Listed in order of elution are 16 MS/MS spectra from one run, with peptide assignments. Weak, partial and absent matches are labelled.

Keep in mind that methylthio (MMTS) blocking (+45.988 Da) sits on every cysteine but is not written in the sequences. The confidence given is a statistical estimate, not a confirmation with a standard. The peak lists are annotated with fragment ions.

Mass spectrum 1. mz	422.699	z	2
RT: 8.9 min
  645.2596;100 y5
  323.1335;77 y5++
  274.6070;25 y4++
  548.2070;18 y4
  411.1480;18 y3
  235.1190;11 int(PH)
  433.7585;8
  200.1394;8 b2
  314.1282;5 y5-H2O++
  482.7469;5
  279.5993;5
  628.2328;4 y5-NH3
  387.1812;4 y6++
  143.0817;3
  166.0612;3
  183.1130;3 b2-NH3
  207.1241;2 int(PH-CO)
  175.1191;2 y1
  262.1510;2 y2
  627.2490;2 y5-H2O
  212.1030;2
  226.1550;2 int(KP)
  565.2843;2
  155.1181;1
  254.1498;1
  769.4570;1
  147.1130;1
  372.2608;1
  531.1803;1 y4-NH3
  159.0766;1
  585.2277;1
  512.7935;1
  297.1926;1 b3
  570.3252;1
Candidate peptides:
1. AKPHCSR (near certain)
Formula: C33H57N13O9S2 | Share of listed intensity explained: 88% | Protein match: Large ribosomal subunit protein eL6 (Rpl6, P47911)

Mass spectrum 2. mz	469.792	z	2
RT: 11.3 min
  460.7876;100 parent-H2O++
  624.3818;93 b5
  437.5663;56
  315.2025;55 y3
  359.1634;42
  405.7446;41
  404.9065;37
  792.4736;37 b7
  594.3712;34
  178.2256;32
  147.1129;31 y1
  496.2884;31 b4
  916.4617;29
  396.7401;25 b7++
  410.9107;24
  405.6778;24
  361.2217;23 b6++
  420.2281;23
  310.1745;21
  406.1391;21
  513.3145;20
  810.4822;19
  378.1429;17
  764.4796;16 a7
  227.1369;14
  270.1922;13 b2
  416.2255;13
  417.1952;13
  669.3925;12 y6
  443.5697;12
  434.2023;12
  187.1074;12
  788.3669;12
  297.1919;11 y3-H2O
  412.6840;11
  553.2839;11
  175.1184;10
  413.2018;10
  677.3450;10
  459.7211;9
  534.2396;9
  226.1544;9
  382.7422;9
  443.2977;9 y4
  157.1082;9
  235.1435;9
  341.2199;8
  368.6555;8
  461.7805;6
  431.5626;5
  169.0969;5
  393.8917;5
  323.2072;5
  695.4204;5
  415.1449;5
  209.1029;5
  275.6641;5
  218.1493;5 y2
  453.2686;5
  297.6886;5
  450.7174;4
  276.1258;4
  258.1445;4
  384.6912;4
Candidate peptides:
1. RIPEKPAK (near certain)
Formula: C42H75N13O11 | Share of listed intensity explained: 39% | Protein match: Little elongation complex subunit 1 (Ice1, E9Q286)

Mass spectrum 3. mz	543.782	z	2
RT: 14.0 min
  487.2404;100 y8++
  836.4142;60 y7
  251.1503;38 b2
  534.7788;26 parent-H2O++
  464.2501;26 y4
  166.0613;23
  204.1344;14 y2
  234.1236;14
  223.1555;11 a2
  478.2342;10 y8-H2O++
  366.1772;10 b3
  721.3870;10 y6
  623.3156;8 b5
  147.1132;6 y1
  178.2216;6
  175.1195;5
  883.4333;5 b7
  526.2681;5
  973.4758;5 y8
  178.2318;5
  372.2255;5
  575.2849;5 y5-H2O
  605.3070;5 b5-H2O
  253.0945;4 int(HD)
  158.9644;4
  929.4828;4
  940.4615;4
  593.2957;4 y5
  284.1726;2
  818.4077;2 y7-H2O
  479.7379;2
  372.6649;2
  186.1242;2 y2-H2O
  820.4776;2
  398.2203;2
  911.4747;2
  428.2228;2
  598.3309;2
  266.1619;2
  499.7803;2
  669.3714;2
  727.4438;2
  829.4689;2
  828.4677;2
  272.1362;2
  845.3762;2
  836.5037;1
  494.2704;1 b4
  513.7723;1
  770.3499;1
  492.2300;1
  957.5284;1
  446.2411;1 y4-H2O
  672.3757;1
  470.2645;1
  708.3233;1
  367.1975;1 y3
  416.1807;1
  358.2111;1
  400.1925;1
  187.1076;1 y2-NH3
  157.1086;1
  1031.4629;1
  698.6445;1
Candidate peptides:
1. IHDKEPYGK (near certain)
Formula: C49H75N13O15 | Share of listed intensity explained: 75% | Protein match: Paternally-expressed gene 3 protein (Peg3, Q3URU2)
Further peaks fit a co-eluting peptide: RQEAIAQNR, 2+, precursor 543.29. Ions: y1 175.1195, b5 598.3309, b6 669.3714, y6 672.3757, b8 911.4747, y8 929.4828

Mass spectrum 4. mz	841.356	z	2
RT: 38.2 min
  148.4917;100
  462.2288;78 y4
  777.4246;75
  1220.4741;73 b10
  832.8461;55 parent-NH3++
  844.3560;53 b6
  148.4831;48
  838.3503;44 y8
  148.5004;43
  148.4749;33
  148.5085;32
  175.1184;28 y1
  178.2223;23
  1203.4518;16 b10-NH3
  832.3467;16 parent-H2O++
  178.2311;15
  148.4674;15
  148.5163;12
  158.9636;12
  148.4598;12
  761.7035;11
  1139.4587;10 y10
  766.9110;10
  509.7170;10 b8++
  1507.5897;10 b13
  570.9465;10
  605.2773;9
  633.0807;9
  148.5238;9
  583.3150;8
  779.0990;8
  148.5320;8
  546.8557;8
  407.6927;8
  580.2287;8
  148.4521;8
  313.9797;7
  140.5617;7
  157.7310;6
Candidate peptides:
1. REQEWDSSSDGTER (very likely)
Formula: C66H100N22O30 | Share of listed intensity explained: 41% | Protein match: Transcriptional regulator ATRX (Atrx, Q61687)

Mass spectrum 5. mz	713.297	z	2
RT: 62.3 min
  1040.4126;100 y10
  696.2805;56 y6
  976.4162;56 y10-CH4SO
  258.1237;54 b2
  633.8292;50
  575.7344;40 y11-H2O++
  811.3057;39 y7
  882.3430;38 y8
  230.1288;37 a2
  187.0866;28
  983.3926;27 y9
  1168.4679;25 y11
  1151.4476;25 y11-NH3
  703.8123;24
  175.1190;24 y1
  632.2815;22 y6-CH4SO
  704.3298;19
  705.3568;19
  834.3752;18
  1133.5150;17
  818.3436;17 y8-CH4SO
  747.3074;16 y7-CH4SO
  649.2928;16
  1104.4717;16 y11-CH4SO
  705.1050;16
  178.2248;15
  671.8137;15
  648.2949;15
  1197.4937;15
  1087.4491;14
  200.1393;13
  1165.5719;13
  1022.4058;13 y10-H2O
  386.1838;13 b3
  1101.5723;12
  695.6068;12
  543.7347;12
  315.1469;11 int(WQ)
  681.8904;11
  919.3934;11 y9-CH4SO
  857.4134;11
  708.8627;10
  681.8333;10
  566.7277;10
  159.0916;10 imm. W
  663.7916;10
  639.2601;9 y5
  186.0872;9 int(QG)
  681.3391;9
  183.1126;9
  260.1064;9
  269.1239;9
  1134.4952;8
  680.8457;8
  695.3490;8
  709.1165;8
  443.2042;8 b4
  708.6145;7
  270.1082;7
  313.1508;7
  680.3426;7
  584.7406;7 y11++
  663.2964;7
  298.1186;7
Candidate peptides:
1. AWQGTADGGMM[+15.9949]ER (toss-up)
2. AWQGTADGGM[+15.9949]MER (toss-up)
Protein match: Scaffold attachment factor B1 (Safb, D3YXK2)

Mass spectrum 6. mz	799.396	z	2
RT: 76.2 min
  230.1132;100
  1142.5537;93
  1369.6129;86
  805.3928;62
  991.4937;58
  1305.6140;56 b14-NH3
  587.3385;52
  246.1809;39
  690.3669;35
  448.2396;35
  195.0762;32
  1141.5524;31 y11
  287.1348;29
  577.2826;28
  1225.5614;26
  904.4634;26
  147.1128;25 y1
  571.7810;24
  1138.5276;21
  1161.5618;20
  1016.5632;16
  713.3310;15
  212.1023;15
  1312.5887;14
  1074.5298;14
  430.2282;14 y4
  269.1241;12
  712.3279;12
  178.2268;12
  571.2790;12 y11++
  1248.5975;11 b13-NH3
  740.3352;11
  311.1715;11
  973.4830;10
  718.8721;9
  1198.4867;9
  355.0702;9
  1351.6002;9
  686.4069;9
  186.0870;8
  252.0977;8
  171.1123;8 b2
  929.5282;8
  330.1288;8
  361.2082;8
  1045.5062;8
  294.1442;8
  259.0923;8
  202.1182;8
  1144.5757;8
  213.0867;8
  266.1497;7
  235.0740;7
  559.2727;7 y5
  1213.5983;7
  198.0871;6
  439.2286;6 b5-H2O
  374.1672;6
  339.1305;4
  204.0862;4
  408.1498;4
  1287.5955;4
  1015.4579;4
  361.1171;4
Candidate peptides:
1. GLQSAPPAGPYEPGEK (very likely)
Formula: C71H108N18O24 | Share of listed intensity explained: 13% | Protein match: Protein diaphanous homolog 3 (Diaph3, Q9Z207)
Further peaks fit a co-eluting peptide: TQGSSM[+15.9949]SVDLESDVK, 2+, precursor 799.87. Ions: b2 230.1132, y2 246.1809, b3 287.1348, y3 361.2082, b4 374.1672, y4 448.2396, y5 577.2826, y6 690.3669, y7 805.3928, y8 904.4634, y9 991.4937, y10 1138.5276, y11 1225.5614, y12 1312.5887, y13 1369.6129

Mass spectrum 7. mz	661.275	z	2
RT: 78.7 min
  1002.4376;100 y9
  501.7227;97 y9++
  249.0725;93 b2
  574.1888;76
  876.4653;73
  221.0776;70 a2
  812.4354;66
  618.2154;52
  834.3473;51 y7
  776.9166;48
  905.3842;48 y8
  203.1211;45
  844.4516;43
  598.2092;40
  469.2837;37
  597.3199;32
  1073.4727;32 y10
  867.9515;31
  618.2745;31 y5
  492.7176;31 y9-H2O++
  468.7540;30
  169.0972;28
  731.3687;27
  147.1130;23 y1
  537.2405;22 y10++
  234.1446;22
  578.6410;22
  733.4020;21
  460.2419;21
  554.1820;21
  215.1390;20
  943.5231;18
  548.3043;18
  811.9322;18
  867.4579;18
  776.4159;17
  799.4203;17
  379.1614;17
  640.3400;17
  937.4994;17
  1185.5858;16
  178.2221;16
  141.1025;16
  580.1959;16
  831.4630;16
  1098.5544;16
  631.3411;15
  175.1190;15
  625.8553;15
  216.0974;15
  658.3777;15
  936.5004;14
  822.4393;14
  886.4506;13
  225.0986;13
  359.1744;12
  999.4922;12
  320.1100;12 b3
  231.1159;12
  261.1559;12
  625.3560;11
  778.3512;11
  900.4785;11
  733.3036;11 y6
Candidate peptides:
1. CVAPATDCPPQK (near certain)
Formula: C53H88N14O17S4 | Share of listed intensity explained: 34% | Protein match: Targeting protein for Xklp2 (Tpx2, A2APB8)

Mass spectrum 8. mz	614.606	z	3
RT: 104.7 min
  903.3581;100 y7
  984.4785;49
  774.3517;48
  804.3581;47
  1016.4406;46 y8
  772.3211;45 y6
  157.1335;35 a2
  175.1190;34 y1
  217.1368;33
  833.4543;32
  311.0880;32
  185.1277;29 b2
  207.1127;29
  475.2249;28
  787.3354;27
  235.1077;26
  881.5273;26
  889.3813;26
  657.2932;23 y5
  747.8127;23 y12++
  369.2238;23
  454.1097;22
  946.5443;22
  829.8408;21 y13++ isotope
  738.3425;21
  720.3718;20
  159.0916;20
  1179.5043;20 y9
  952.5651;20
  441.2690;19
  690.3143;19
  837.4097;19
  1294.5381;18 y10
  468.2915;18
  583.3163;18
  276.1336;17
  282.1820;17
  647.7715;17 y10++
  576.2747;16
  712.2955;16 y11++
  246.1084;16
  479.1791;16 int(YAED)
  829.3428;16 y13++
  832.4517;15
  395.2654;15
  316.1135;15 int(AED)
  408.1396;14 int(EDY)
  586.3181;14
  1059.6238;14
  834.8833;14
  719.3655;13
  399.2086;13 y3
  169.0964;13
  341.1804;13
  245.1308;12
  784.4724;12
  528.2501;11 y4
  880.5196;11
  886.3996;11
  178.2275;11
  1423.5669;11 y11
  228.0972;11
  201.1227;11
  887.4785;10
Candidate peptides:
1. LAYAEDYIMDEEHSR (near certain)
Formula: C79H116N20O29S | Share of listed intensity explained: 37% | Protein match: Steroid hormone receptor ERR2 (Esrrb, Q61539)

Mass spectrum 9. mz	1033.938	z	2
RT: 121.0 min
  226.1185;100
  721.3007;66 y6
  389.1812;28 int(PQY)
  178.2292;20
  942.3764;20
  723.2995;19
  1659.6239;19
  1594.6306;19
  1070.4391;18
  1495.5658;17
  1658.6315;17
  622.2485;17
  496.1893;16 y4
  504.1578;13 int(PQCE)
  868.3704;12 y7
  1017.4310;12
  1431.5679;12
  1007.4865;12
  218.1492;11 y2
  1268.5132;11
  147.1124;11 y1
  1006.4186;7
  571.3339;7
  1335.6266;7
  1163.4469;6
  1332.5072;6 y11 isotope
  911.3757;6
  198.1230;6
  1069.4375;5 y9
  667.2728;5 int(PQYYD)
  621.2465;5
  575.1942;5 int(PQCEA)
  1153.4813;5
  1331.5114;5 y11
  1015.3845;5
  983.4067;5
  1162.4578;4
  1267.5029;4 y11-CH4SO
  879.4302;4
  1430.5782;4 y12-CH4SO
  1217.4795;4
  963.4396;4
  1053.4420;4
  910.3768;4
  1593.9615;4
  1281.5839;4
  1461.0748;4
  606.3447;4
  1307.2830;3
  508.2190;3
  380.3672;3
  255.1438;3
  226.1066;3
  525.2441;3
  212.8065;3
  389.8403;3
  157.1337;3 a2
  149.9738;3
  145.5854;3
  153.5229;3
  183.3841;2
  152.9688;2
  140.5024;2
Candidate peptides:
1. IAPQYYDM[+15.9949]SNFPQCEAK (very likely)
Formula: C90H131N21O29S3 | Share of listed intensity explained: 30% | Protein match: ATP-dependent RNA helicase DHX15 (Dhx15, O35286)

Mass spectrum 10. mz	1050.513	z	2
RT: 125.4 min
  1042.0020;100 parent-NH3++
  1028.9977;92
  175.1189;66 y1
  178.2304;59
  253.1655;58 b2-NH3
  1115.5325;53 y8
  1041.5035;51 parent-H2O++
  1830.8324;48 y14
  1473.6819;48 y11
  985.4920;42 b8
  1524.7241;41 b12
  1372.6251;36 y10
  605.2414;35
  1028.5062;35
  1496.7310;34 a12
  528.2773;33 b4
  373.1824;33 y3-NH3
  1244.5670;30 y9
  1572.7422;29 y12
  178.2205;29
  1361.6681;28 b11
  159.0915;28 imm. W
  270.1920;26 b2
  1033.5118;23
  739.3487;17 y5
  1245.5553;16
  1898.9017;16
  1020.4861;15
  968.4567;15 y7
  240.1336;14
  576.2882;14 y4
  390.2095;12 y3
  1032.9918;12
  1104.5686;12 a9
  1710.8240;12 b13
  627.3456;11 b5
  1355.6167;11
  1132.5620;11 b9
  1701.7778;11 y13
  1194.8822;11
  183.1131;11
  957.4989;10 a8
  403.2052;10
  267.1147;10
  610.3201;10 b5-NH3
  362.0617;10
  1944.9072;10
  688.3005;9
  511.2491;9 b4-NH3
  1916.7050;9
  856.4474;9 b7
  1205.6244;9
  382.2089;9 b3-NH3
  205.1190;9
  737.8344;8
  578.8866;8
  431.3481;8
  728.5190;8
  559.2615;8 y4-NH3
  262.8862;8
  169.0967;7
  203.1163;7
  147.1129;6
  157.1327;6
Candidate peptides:
1. IREEVTQEFTQYWSQR (near certain)
Formula: C93H138N26O30 | Share of listed intensity explained: 65% | Protein match: Kinesin-like protein KIF20B (Kif20b, Q80WE4)

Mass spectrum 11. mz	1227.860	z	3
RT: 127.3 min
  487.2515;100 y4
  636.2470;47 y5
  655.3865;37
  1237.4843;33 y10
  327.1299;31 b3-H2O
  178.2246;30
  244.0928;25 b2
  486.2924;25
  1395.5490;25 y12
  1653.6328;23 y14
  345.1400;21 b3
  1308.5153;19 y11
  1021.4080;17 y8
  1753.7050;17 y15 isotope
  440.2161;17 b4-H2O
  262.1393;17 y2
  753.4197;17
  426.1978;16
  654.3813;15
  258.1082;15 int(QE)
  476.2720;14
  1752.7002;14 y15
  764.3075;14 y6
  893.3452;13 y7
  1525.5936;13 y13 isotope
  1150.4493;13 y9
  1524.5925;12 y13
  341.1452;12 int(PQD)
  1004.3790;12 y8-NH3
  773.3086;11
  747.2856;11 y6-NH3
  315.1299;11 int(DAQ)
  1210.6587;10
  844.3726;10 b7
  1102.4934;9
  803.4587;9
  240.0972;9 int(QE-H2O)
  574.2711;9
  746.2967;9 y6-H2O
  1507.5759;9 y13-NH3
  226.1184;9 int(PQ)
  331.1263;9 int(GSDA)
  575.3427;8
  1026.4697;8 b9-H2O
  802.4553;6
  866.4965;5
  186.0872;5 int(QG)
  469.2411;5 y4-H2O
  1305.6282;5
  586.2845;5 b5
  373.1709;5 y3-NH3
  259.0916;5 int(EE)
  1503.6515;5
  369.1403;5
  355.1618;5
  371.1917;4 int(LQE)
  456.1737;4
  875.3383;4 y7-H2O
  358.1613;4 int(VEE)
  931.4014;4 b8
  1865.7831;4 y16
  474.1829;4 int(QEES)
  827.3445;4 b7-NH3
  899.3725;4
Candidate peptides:
1. NETLQEESLGSDAQGQEIVEESASEQEQCPQDK (near certain)
Formula: C146H233N41O66S2 | Share of listed intensity explained: 72% | Protein match: Kinesin-like protein KIF18B (Kif18b, Q6PFD6)

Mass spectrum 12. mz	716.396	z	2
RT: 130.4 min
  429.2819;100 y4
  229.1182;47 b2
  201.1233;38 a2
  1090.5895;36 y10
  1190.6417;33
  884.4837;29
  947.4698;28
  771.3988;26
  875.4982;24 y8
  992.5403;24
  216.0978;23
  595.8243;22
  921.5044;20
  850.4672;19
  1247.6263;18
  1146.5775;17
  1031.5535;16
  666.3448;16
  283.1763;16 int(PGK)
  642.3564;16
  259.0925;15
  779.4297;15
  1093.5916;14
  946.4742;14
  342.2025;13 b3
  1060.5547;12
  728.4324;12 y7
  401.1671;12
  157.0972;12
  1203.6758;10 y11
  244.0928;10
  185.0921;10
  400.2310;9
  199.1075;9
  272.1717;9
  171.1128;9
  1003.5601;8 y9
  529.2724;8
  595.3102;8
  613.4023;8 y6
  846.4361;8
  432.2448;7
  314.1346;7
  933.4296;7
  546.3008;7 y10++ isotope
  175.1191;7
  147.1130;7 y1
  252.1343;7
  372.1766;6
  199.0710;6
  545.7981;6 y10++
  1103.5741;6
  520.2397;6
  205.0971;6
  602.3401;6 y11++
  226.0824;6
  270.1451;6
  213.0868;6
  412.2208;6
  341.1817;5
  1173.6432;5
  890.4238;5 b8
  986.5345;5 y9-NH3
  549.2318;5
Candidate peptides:
1. DLLSQFDAIPGKK (near certain)
Formula: C65H106N16O20 | Share of listed intensity explained: 37% | Protein match: MORC family CW-type zinc finger protein 4 (Morc4, Q8BMD7)

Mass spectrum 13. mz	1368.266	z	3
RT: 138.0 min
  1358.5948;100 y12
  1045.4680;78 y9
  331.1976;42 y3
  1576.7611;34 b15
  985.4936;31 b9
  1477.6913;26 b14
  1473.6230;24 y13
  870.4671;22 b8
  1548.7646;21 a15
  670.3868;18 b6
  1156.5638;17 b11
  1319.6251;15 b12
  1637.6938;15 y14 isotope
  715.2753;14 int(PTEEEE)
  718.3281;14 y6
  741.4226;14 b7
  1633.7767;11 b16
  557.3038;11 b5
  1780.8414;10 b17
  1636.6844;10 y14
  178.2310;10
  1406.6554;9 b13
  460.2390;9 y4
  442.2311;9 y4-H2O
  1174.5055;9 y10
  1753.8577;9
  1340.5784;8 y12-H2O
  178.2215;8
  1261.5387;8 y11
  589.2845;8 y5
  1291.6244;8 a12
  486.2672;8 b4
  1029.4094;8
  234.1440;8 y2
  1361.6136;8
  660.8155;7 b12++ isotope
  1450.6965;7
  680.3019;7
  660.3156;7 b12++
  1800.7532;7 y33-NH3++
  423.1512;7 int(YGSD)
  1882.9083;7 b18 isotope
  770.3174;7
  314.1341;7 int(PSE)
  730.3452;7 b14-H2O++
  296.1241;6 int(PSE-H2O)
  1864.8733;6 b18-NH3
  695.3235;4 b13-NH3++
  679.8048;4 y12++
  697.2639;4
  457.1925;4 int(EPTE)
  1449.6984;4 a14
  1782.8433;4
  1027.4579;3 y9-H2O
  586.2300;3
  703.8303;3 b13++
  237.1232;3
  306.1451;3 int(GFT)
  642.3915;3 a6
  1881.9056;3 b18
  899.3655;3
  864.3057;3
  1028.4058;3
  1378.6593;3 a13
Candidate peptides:
1. RLSEALAEDGNYSAVGFTYGSDYYDPSEPTEEEEPSK (near certain)
Formula: C178H256N42O70 | Share of listed intensity explained: 89% | Protein match: Splicing factor, suppressor of white-apricot homolog (Sfswap, Q3USH5)

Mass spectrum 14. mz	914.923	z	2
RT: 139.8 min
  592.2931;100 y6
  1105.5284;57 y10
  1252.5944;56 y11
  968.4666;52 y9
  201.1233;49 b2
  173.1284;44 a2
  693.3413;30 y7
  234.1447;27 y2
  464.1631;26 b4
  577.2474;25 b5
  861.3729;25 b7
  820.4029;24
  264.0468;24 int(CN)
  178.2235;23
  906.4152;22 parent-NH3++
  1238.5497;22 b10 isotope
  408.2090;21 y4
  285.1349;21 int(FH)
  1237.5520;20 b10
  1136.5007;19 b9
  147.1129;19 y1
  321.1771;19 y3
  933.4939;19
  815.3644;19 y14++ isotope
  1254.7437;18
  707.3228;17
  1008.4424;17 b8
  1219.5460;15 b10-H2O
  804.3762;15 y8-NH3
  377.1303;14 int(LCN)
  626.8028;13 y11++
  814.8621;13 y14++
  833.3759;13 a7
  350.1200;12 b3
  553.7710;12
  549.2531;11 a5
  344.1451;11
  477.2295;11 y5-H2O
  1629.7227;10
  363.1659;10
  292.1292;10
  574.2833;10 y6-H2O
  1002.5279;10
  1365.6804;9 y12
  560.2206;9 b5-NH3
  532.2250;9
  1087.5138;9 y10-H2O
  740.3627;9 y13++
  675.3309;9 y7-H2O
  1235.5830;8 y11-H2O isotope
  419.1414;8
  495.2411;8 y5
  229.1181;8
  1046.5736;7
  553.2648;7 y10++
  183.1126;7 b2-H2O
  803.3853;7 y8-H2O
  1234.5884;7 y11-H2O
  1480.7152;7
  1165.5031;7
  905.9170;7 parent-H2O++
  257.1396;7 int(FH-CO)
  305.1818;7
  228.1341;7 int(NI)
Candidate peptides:
1. SLCNIFHFQTPSSSSK (near certain)
Formula: C79H121N21O25S2 | Share of listed intensity explained: 81% | Protein match: Probable helicase senataxin (Setx, A2AKX3)

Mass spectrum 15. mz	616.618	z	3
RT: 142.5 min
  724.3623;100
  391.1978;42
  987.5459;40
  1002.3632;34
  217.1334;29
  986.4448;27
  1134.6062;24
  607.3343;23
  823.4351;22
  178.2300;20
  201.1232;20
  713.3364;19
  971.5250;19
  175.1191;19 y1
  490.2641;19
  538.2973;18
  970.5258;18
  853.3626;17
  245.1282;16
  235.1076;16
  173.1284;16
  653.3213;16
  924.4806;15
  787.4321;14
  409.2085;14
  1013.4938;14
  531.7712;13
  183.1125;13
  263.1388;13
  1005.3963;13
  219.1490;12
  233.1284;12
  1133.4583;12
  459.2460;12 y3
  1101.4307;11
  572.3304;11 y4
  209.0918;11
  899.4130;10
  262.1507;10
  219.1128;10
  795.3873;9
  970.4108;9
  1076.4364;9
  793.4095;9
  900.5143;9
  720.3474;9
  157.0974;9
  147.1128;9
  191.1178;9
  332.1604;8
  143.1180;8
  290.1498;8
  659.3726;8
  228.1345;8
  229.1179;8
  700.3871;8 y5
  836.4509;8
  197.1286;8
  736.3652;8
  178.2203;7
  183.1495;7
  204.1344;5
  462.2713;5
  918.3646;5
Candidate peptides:
1. MM[+15.9949]LDHCLELQLFHR (toss-up)
2. M[+15.9949]MLDHCLELQLFHR (long shot)
Protein match: Spectrin alpha chain, non-erythrocytic 1 (Sptan1, P16546)

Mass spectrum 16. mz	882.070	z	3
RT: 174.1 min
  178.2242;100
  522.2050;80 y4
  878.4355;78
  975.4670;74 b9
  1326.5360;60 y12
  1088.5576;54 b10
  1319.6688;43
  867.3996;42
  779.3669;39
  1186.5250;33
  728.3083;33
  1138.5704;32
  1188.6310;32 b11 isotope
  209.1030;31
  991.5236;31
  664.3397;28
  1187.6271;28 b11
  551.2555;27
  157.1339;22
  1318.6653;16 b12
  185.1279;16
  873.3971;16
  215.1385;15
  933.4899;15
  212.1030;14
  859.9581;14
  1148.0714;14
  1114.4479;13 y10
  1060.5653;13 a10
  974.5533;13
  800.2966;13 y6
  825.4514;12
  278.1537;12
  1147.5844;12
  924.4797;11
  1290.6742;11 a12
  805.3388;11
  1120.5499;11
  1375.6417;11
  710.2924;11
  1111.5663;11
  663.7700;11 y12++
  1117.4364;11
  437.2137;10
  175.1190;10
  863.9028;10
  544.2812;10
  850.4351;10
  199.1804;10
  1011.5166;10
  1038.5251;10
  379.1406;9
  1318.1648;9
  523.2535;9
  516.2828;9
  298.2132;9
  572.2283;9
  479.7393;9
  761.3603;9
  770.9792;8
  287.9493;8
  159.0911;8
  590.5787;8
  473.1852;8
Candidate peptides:
1. RVLECLASGIVMPDGSGIYDPCEK (very likely)
Formula: C111H182N28O36S5 | Share of listed intensity explained: 30% | Protein match: Interleukin enhancer-binding factor 3 (Ilf3, Q9Z1X4)

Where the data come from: Source organism: Mus musculus. Sample conditions: strain: TSGFP trophoblast stem cell line; material: trophoblast stem cells; genotype: Tbl1x-3xFlag overexpression; treatment: PD0325901; dose: 3 µM; extract: anti-FLAG co-immunoprecipitation of nuclear extract, on-bead digest; method: Orbitrap Fusion Lumos. Proteins were cut into peptides with trypsin. The spectra were recorded with HCD fragmentation.